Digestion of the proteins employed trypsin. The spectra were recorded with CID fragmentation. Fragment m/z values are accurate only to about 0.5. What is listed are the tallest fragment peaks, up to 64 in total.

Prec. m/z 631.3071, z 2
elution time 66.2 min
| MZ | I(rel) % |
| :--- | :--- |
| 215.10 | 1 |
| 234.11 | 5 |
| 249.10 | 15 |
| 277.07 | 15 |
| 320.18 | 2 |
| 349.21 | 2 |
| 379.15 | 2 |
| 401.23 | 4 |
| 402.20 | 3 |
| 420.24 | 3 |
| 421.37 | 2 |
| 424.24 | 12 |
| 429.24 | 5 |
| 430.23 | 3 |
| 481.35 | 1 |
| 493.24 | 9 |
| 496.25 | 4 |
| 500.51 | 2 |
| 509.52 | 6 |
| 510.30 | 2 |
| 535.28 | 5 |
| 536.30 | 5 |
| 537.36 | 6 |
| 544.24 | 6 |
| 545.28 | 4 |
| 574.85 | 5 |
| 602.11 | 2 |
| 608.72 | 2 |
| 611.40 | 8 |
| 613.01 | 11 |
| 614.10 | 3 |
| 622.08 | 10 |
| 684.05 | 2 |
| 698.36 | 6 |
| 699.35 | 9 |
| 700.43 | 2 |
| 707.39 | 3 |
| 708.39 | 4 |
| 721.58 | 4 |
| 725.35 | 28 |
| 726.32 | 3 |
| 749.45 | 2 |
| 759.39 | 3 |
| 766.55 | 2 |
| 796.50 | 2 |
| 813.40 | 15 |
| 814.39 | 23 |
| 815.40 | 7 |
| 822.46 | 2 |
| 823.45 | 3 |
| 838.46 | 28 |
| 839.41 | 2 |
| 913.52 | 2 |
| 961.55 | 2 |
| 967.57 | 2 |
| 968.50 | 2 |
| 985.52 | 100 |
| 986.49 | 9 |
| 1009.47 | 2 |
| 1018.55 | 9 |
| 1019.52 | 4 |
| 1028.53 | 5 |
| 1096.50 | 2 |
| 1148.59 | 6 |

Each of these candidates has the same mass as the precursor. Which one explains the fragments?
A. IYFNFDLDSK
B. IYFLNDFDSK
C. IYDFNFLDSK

B; IYFLNDFDSK. Matched b and y ions: 11 for A, 16 for B and 9 for C.

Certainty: 99%
Peaks accounted for: y8+ 985.52, y6+ 725.35, y7+ 838.46, a2+ 249.10, b2+ 277.07, b3+ 424.24, precursor-H2O++ 622.08, y8+ isotope 986.49, y8++ 493.24, y5+ 611.40, b4+ 537.36, y9+ 1148.59, y9++ 574.85, b8+ 1028.53, y2+ 234.11, y6-NH3+ 708.39, y4+ 496.25, y6+ isotope 726.32, y6-H2O+ 707.39, b6+ 766.55, b6-NH3+ 749.45, b7+ 913.52, y3+ 349.21, y7+ isotope 839.41